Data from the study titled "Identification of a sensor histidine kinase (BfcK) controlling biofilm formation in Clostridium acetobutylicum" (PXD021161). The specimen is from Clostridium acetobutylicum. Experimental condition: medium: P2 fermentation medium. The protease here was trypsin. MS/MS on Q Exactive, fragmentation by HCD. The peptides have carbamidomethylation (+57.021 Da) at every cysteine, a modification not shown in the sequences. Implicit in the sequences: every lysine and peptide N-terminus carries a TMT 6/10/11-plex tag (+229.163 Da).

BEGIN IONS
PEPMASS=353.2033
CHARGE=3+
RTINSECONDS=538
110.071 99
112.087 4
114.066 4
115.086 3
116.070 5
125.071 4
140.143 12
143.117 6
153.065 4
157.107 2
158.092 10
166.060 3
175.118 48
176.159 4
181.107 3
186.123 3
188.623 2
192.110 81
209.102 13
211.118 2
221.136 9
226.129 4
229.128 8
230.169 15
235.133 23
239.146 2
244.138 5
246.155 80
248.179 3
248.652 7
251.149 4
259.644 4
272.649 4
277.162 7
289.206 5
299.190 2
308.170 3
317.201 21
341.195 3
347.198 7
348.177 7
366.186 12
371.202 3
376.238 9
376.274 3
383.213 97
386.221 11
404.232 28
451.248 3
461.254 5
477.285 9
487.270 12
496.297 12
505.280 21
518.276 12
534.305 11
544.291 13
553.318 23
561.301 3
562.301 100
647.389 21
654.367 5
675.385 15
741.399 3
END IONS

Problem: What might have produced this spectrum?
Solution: SSTGLHAR, probability 99%

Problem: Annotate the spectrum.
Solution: 110.071: imm. H; 112.087: imm. R-NH3; 157.107: y1-H2O; 158.092: y1-NH3; 175.118: y1; 181.107: internal HA-CO; 192.110: y3²⁺; 209.102: internal HA; 229.128: y2-NH3; 230.169: whole tag; 246.155: y2; 248.652: y4²⁺; 251.149: internal LH; 277.162: y5²⁺; 289.206: a1; 308.170: internal GLH; 317.201: b1; 347.198: p-H2O³⁺; 366.186: y3-NH3; 371.202: y7²⁺; 376.238: a2; 383.213: y3; 386.221: b2-H2O; 404.232: b2; 477.285: a3; 487.270: b3-H2O; 496.297: y4; 505.280: b3; 534.305: a4; 544.291: b4-H2O; 553.318: y5; 562.301: b4; 647.389: a5; 654.367: y6; 675.385: b5; 741.399: y7

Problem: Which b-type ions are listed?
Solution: b1, b2, b3, b4 and b5.

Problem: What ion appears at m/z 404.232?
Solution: That's b2 at m/z 404.232, in other words the first 2 residues (SS), charge 1+.